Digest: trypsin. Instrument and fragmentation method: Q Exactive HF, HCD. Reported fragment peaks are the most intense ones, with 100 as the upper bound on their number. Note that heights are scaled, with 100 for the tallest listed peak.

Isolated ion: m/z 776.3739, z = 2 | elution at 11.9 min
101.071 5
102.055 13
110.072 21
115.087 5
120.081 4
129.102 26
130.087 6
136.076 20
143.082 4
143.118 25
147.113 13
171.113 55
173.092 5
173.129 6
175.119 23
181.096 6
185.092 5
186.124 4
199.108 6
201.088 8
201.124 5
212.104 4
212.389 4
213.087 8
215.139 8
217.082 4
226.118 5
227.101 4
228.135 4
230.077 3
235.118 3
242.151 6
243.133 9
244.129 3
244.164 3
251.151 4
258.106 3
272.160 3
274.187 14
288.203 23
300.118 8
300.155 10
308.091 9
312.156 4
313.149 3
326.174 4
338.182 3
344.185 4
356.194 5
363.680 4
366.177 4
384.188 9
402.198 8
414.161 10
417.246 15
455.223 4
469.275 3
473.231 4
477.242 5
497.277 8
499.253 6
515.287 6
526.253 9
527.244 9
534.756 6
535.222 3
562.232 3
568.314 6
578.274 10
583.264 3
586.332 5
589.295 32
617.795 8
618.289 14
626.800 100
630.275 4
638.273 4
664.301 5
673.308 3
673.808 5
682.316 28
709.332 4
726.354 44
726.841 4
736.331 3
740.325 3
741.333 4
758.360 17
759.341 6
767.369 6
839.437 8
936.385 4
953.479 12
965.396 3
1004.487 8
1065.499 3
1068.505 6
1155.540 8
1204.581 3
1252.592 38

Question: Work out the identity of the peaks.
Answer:
* 102.055 = immonium E
* 110.072 = immonium H
* 143.118 = a2
* 171.113 = b2
* 173.092 = internal AE-CO
* 175.119 = y1
* 185.092 = internal PS
* 199.108 = internal EP-CO
* 201.088 = internal AE
* 215.139 = internal EL-CO
* 227.101 = internal EP
* 228.135 = internal NI
* 230.077 = internal DN
* 243.133 = internal EL
* 251.151 = internal IH
* 272.160 = a3
* 288.203 = y2
* 300.118 = internal PSD
* 300.155 = b3
* 414.161 = internal PSDN
* 417.246 = y3
* 477.242 = y8(2+)
* 527.244 = internal PSDNI
* 534.756 = y9(2+)
* 578.274 = y10(2+)
* 589.295 = y5
* 617.795 = y11-H2O(2+)
* 618.289 = y11-NH3(2+)
* 626.800 = y11(2+)
* 664.301 = internal PSDNIH
* 682.316 = y12-H2O(2+)
* 709.332 = y6-NH3
* 726.354 = y6
* 726.841 = y13(2+)
* 767.369 = parent-H2O(2+)
* 839.437 = y7
* 953.479 = y8
* 1068.505 = y9
* 1155.540 = y10
* 1252.592 = y11

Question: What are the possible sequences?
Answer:
1. VAEPSDNIHGDELR: 99%

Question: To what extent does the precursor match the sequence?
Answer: Against the calculated m/z of 776.3735, the error is +0.5 ppm.